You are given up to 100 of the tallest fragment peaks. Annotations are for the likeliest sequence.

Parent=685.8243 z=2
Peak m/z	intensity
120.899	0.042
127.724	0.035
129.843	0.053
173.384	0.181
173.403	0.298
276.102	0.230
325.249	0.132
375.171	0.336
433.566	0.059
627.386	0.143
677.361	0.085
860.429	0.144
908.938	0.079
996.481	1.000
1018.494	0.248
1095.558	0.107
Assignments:
- b2, 276.10
- b3, 375.17
- y8, 996.48
- y9, 1095.56
ID: M[+15.9949]QVPAVFDYER (prob. 60%); alternatively something else (prob. 40%)

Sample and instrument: Source organism: Ferrimicrobium acidiphilum DSM 19497. Recorded for this sample: run type: fraction series; strain: DSM 19497; material: cells; fraction: basic reverse phase fraction 07. The peptides result from digestion with trypsin. Run on Orbitrap Fusion, fragmented with HCD.